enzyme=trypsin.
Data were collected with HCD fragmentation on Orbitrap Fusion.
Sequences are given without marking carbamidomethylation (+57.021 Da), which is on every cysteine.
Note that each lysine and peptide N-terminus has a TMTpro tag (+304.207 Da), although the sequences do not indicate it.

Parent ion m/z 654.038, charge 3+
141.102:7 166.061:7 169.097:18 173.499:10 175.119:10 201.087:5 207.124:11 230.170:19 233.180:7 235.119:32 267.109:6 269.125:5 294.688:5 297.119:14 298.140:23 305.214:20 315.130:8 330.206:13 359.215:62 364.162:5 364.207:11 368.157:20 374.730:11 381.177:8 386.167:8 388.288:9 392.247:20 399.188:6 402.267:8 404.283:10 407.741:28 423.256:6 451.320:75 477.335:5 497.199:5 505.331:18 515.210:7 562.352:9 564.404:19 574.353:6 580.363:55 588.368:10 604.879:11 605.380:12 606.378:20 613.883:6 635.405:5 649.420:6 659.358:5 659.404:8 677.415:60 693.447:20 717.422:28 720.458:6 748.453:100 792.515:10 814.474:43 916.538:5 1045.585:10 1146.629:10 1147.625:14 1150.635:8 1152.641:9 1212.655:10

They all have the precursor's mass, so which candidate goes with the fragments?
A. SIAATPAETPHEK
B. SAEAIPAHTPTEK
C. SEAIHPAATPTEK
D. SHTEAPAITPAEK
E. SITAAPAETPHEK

E; SITAAPAETPHEK. A count of matched b and y ions gives 13 for A, 3 for B, 3 for C, 6 for D and 15 for E.

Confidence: 0.99
Peak identities: 141.102 (internal-AP-CO), 169.097 (internal-AP), 201.087 (internal-AE), 207.124 (internal-PH-CO), 235.119 (internal-PH), 267.109 (internal-HE), 298.140 (internal-PAE), 305.214 (intact tag), 359.215 (y3²⁺), 364.162 (internal-PHE), 392.247 (b1), 399.188 (internal-PAET), 407.741 (y4²⁺), 451.320 (y1), 477.335 (a2), 505.331 (b2), 562.352 (y2-H2O), 580.363 (y2), 588.368 (b3-H2O), 606.378 (b3), 649.420 (a4), 659.404 (b4-H2O), 677.415 (b4), 717.422 (y3), 720.458 (a5), 748.453 (b5), 814.474 (y4), 916.538 (b7), 1045.585 (b8), 1146.629 (b9), 1147.625 (b9 M+1), 1212.655 (y8)